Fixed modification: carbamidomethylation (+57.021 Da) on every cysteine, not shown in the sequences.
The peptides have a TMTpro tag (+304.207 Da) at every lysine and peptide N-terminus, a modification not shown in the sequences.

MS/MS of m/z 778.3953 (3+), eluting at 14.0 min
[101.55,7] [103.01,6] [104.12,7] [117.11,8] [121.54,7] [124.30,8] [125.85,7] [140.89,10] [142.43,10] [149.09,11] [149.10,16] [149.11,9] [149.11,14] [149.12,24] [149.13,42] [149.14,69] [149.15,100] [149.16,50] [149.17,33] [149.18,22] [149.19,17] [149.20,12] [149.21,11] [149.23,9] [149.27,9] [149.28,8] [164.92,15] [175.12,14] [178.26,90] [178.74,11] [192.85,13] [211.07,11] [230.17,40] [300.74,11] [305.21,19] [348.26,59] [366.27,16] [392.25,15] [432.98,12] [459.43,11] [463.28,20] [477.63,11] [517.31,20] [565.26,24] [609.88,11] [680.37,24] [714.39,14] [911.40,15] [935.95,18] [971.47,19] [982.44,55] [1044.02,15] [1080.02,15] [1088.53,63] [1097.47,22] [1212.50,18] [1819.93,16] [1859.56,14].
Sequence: SAPKEDDASASTSQ[Deamidated]SSR
How sure: 90%
Chemical formula: C82[13C]14H159N23[15N]4O39
Calculated mass: 2332.1640 Da
Taxon: Mus musculus
Precursor neutral mass: 2332.164 Da
Stretches of unproven order: P3-E5, S9-T12, S13-S16
Interpreted peaks: 175.12 (y_1); 565.26 (y_5); 911.40 (y_9); 982.44 (y_10); 1097.47 (y_11); 1212.50 (y_12); 935.95 (y_15++); 971.47 (y_16++); 392.25 (b_1); 463.28 (b_2); 1080.02 (b_16++); 305.21 (cleaved tag)

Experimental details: Material from Mus musculus was analysed. Sample conditions: material: heart. Digestion enzyme: trypsin. Fragment spectra were generated by HCD and measured on Orbitrap Fusion Lumos.